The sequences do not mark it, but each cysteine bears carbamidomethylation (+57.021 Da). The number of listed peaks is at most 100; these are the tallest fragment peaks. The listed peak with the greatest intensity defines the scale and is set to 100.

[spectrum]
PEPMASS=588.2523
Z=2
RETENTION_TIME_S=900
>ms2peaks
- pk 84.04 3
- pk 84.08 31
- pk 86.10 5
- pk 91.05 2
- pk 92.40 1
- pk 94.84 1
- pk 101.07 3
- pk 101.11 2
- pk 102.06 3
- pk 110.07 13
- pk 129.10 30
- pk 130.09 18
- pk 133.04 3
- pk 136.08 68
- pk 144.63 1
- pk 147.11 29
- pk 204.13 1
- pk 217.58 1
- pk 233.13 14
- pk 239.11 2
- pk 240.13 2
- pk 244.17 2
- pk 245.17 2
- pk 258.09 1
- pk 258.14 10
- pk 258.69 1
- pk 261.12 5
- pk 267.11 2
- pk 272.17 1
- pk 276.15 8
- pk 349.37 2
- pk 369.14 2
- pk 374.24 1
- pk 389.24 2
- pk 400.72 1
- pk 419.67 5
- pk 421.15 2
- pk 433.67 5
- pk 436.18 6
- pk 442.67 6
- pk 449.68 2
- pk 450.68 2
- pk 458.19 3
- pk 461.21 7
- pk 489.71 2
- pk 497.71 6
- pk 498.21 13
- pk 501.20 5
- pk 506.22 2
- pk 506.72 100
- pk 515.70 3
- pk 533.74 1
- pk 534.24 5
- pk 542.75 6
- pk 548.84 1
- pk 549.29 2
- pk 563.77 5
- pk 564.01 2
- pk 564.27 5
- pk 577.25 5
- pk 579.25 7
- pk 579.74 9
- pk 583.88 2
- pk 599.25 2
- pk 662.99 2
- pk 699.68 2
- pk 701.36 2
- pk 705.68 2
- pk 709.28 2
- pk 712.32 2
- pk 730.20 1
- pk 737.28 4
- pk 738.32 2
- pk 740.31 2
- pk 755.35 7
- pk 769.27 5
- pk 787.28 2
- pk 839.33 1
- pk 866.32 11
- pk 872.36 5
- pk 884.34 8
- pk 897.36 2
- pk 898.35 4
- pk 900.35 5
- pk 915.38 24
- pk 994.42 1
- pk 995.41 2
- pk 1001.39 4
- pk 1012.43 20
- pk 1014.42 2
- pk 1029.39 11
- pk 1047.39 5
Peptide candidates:
* YPCRYCEK - very high, 99%
PTMs: only the fixed ones | Calculated mass: 1174.4900 Da | Precursor mass error: +0.1 ppm | Residues the ladder does not order: none
Ion assignments: 506.72 (y7++); 136.08 (imm Y); 84.08 (imm K-NH3); 129.10 (y1-H2O); 147.11 (y1); 915.38 (y6); 1012.43 (y7); 130.09 (y1-NH3); 233.13 (a2); 498.21 (y7-NH3++); 1029.39 (b7); 866.32 (int. PCRYCE); 258.14 (y2-H2O); 579.74 (prec-NH3++); 276.15 (y2); 579.25 (prec-H2O++); 755.35 (y5); 497.71 (y7-H2O++); 436.18 (y3); 261.12 (b2); 900.35 (b6); 577.25 (b4); 737.28 (int. PCRYC); 898.35 (y6-NH3); 102.06 (imm E); 133.04 (imm C(cam)); 458.19 (y6++); 84.04 (imm E-H2O); 421.15 (b3); 449.68 (y6-NH3++); 740.31 (b5); 712.32 (a5); 101.11 (imm K); 450.68 (b6++); 995.41 (y7-NH3); 738.32 (y5-NH3); 599.25 (y4); 994.42 (y7-H2O); 258.09 (int. PC)

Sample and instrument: The sample comes from Homo sapiens. Sample details: strain: U2OS; treatment: hydroxyurea; time: 24 h; extract: His10-SUMO-2 conjugate purification (denaturing). Peptides were produced with trypsin as the protease. Fragmentation was carried out by HCD.